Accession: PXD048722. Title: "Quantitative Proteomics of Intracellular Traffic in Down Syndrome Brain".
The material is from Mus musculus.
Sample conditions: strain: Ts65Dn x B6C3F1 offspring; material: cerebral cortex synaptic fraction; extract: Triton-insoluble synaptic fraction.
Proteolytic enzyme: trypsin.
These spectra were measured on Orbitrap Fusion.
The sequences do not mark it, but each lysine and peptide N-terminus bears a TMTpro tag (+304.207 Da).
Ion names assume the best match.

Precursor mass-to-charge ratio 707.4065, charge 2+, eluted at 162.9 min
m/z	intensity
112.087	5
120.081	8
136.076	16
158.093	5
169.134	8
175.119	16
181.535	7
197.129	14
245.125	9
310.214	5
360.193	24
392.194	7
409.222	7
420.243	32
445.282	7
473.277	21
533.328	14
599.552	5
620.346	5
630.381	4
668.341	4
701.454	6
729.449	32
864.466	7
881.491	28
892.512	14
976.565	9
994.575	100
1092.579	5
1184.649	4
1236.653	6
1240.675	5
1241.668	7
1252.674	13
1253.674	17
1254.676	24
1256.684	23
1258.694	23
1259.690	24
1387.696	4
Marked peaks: 175.119 (y1) | 409.222 (y3) | 881.491 (y7) | 994.575 (y8) | 420.243 (b1) | 533.328 (b2) | 630.381 (b3) | 729.449 (b4) | 892.512 (b5) | 158.093 (y1-NH3) | 245.125 (y2-NH3) | 392.194 (y3-NH3) | 668.341 (y5-NH3) | 864.466 (y7-NH3) | 976.565 (y8-H2O) | 701.454 (a4) | 169.134 (internal PV-CO) | 197.129 (internal PV) | 310.214 (internal IPV) | 360.193 (internal PVY) | 473.277 (internal IPVY) | 620.346 (internal PVYLF) | 112.087 (imm R-NH3) | 120.081 (imm F) | 136.076 (imm Y)
Interpretation: DIPVYLFSR
Assignment confidence: high
Formula: C61[13C]7H105N13[15N]2O17
Precursor error: -0.3 ppm
Intensity explained: 69%
Bond coverage: 7 of 8
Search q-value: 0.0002
Source protein: Glucose 1,6-bisphosphate synthase (Pgm2l1, Q8CAA7)
Organism: Mus musculus